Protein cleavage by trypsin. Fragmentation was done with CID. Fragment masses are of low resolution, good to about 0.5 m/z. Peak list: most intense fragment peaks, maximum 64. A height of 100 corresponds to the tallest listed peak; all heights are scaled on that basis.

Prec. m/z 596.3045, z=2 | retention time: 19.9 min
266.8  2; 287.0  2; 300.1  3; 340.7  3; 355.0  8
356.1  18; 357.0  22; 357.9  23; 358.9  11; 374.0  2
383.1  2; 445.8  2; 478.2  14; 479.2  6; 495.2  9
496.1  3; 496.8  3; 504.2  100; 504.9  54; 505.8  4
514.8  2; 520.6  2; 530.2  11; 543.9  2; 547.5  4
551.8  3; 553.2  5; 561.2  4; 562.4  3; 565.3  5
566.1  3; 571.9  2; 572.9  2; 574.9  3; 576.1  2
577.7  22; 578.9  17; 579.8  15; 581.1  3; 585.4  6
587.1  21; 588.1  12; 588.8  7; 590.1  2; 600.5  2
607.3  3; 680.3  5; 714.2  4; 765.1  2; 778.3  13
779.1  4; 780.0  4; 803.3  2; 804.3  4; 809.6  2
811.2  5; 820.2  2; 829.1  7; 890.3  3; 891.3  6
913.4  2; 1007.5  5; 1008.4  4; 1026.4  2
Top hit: ALPTESDPHPK - 95%
Modifications: none | Molecular formula: C52H82N14O18 | Calculated monoisotopic mass: 1190.5932 Da | Error: +1.1 ppm | Explained intensity: 33% | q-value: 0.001 | Observed mass: 1190.594 Da | Order taken from the database: A1-L2, P3-T4, S6-D7, H9-K11
Fragment matches: {"y4+": 478.2, "y6+": 680.3, "y9+": 1007.5, "y9++": 504.2, "b4+": 383.1, "b7+": 714.2, "b8+": 811.2, "y9-H2O++ or b5-NH3+": 495.2, "prec-H2O++": 587.1, "y4+ isotope": 479.2, "y9+ isotope": 1008.4}